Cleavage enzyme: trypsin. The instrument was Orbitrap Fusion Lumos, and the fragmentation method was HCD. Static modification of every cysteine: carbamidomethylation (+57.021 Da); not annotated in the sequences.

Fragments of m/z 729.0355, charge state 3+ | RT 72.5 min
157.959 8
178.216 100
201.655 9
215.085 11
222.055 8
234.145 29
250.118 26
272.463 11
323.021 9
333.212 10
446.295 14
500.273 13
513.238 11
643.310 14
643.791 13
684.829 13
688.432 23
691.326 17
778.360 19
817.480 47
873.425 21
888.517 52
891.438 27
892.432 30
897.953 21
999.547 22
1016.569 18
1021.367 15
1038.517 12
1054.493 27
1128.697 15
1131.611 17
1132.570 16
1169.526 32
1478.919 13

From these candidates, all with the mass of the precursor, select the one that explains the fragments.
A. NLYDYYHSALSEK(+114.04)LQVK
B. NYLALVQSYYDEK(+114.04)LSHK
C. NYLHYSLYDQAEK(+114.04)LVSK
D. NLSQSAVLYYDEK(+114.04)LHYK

Final answer: C, NYLHYSLYDQAEK(+114.04)LVSK. Tally of matched b and y ions: 1 for A, 1 for B, 14 for C and 0 for D.

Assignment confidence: confident
What each peak is: 888.517 (y7), 817.480 (y6), 1169.526 (b9), 234.145 (y2), 891.438 (b7), 1054.493 (b8), 250.118 (a2), 688.432 (y5), 999.547 (y8-NH3), 897.953 (y14++), 873.425 (b7-H2O), 778.360 (b6), 1016.569 (y8), 691.326 (b5), 1131.611 (y9), 446.295 (y4), 500.273 (y8-NH3++), 333.212 (y3)